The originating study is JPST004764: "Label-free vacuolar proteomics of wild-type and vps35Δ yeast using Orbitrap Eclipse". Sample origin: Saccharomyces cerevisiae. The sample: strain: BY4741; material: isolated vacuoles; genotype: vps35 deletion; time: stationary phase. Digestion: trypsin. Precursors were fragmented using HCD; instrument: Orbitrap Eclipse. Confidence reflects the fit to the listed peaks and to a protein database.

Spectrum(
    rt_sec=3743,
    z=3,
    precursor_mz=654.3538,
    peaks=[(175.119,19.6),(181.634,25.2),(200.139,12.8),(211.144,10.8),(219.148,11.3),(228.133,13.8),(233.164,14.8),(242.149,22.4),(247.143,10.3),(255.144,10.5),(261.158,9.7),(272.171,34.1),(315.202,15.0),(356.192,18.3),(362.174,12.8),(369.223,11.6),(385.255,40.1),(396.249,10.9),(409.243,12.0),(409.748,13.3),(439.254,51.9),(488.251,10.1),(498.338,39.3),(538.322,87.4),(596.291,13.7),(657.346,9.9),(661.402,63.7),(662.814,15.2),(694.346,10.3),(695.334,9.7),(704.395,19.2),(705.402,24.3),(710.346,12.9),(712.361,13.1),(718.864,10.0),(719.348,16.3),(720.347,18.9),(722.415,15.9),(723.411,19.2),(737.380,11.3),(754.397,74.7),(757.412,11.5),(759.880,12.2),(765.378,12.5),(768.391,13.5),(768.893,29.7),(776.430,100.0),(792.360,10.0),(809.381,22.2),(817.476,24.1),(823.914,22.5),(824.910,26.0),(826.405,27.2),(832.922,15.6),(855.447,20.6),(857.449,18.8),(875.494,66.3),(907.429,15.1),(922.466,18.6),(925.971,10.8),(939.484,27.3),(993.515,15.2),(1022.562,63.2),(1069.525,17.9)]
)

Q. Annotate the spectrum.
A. y1 +R at 175.12, y2 +P at 272.17, y3 +L at 385.26, y4 +L at 498.34, y5 +Y at 661.40, y6 +D at 776.43, y7 +V at 875.49, y8 +F at 1022.56, b2 +LN at 228.13, b3 +Q at 356.19, b6 +LNE at 712.36, b7 +N at 826.41, b8 +I at 939.48, y2-NH3 at 255.14, b6-H2O at 694.35, b6-NH3 at 695.33, b7-NH3 at 809.38, b8-NH3 at 922.47, b9-NH3 at 1069.53, a2 at 200.14, int. LP at 211.14, int. FV-CO at 219.15, int. IF-CO at 233.16, int. QL at 242.15, int. FV at 247.14, int. IF at 261.16

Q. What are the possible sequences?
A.
#1 LNQLNENIFVDYLLPR (prob. 0.99)

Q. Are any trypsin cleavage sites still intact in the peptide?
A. There are none.

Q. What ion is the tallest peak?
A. The peak at m/z 776.430 is y6: the last 6 residues (DYLLPR), charge 1+.